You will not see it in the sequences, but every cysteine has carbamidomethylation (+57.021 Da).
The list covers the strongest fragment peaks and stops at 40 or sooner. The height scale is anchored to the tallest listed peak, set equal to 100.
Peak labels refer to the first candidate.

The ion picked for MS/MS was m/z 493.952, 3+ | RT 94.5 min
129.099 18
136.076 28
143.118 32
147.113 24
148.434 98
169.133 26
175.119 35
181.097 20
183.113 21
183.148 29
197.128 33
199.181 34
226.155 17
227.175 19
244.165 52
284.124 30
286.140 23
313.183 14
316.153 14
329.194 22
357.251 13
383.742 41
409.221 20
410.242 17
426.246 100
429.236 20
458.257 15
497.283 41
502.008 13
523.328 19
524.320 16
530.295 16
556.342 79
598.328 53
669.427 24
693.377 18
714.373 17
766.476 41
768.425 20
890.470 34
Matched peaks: 147.113 (y1 +K), 244.165 (y2 +P), 357.251 (y3 +L), 556.342 (y5 +AQ), 669.427 (y6 +L), 766.476 (y7 +P), 383.742 (y7²⁺), 227.175 (b2 +IL), 429.236 (b4 +SD), 714.373 (b7 +LGD), 226.155 (y2-H2O), 199.181 (a2), 286.140 (int. DLG), 410.242 (int. PLAQ)
Candidate: ILSDLGDPLAQLPK (confidence 99%)
Modified residues: none; Molecular formula: C67H114N16O21; Backbone bonds with an ion: 8 of 13; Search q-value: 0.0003; Source protein: DUF4771 domain-containing protein (g.24198, A0A1B6G2K6); Residues: 366-379; Observed mass: 1478.834 Da

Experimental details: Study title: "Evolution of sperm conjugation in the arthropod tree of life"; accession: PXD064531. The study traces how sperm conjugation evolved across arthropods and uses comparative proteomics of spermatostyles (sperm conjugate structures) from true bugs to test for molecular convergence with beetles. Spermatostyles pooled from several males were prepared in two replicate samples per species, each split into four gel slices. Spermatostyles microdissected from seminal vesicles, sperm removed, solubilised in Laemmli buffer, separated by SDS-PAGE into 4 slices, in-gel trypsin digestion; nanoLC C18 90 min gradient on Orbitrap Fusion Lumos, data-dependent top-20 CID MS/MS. The sample: organism: Cuerna striata; material: spermatostyles (pooled from several males); extract: SDS-PAGE gel slice, in-gel tryptic digest; fraction: gel slice 2. Digestion of the proteins employed trypsin. The mass spectrometer was Orbitrap Fusion Lumos.